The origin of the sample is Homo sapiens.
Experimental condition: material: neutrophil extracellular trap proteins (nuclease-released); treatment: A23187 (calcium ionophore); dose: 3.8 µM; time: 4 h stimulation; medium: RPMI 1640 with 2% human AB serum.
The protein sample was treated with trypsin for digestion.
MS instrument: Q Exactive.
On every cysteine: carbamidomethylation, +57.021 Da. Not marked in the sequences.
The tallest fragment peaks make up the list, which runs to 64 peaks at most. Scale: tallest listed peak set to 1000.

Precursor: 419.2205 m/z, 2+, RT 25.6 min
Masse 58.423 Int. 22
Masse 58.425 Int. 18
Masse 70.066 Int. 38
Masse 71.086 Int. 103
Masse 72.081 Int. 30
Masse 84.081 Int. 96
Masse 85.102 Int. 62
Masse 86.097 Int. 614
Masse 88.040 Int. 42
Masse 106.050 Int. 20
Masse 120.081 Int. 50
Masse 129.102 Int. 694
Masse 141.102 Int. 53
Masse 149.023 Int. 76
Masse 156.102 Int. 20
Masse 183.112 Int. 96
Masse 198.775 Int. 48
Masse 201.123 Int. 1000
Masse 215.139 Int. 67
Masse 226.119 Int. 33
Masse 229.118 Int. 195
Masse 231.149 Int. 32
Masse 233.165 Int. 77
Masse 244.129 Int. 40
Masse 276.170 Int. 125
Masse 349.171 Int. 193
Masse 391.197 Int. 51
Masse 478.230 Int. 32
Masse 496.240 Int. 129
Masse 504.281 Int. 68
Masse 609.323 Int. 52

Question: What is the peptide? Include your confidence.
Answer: DLLFKDS, 95%

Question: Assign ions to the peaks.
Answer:
- 106.050: y1
- 349.171: y3
- 496.240: y4
- 609.323: y5
- 229.118: b2
- 478.230: y4-H2O
- 88.040: a1
- 201.123: a2
- 244.129: internal KD
- 276.170: internal FK
- 391.197: internal FKD
- 504.281: internal LFKD
- 84.081: K-NH3 immonium
- 86.097: L/I immonium
- 120.081: F immonium

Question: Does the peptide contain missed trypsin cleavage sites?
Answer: 1 in total, after K5.

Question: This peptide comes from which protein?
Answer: Lactotransferrin (LTF, P02788), residues 316 to 322; it is shared, with other genes numbering 3.